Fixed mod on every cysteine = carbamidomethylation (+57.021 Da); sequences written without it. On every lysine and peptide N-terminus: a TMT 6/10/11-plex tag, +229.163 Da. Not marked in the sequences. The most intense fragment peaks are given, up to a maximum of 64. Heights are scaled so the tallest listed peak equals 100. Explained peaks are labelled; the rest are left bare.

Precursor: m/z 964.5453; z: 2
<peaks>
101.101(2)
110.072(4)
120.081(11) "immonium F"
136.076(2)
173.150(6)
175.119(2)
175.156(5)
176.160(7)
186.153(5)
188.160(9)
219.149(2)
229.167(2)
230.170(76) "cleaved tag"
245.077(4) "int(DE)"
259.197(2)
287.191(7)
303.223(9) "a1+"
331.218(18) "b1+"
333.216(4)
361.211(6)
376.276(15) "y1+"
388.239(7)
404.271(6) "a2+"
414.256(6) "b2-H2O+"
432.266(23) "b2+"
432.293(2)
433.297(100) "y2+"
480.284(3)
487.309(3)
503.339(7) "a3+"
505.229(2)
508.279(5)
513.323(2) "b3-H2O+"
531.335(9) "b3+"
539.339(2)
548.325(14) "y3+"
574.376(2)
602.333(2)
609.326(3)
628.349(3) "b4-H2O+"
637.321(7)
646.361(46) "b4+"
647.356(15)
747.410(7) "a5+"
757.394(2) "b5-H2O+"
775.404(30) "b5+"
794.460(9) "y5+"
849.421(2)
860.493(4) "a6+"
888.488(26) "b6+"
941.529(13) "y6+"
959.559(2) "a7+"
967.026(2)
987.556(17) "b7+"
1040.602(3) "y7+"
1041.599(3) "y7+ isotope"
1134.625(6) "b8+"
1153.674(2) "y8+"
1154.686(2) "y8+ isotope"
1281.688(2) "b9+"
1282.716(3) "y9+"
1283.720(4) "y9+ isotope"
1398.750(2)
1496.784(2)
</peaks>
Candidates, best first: {"TTVDELVFFVN(deam)GK": "high, 99%"}
Monoisotopic mass: 1927.0708 Da; Precursor mass error: +2.7 ppm; Bonds covered: 12 of 12; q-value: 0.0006; Source protein: Xanthine dehydrogenase/oxidase (Xdh, Q00519); Observed mass: 1927.076 Da

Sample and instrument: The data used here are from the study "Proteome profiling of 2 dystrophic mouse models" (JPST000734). Sample: Mus musculus. Conditions of this sample: strain: C57BL/6 background; material: tibialis anterior muscle; health: mixed: healthy and Duchenne muscular dystrophy models; time: 80 weeks of age; multiplexed genotypes: wild type, mdx, mdx52 (3 mice each); fraction: IEF fraction 18. Proteins were subjected to digestion with trypsin. Which instrument and fragmentation? Q Exactive and HCD.